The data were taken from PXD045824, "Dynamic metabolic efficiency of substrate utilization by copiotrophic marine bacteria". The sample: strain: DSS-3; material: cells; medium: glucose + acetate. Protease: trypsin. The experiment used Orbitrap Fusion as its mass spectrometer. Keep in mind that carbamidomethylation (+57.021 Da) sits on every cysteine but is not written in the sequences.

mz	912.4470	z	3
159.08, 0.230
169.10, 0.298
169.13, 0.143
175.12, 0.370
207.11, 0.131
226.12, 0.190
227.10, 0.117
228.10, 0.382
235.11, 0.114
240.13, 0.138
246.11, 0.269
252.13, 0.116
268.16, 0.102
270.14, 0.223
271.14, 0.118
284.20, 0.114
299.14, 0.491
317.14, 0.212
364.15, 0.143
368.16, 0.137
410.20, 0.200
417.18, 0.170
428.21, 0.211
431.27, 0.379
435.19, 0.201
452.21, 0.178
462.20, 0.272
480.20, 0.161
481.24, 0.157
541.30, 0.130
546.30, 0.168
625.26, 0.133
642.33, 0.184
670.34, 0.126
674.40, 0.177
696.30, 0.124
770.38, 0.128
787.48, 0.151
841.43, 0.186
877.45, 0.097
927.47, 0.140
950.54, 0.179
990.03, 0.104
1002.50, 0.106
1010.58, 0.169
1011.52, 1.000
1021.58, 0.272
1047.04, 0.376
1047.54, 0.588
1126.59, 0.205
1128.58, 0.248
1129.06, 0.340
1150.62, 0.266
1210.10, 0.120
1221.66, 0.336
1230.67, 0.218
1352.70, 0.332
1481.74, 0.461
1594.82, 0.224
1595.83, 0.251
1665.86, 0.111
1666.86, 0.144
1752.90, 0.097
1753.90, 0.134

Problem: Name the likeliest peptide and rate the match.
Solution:
1. TGSAYYAPATSAIEMAEAYLKDQKR (99%)

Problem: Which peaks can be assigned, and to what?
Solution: 159.08 is b2, 169.10 is internal AP, 175.12 is y1, 207.11 is internal AY-CO, 228.10 is b3-H2O, 235.11 is internal AY, 240.13 is internal APA, 246.11 is b3, 252.13 is internal PAT-H2O, 270.14 is internal PAT, 299.14 is b4-H2O, 317.14 is b4, 364.15 is internal EAY, 428.21 is internal PATSA, 431.27 is y3, 435.19 is internal AEAY, 452.21 is a5, 462.20 is b5-H2O, 480.20 is b5, 541.30 is internal PATSAI, 546.30 is y4, 625.26 is b6-H2O, 674.40 is y5, 696.30 is b7-H2O, 787.48 is y6, 927.47 is y16++, 950.54 is y7, 1002.50 is y18-H2O++, 1011.52 is y18++, 1021.58 is y8, 1047.04 is y19++, 1047.54 is y19++ 13C, 1128.58 is y20++, 1150.62 is y9, 1210.10 is y21++, 1221.66 is y10, 1352.70 is y11, 1481.74 is y12, 1594.82 is y13, 1595.83 is y13 13C, 1665.86 is y14, 1666.86 is y14 13C, 1752.90 is y15, 1753.90 is y15 13C

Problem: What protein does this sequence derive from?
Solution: Malate dehydrogenase (mdh, Q5LXE1, Ruegeria pomeroyi), residues 228 to 252.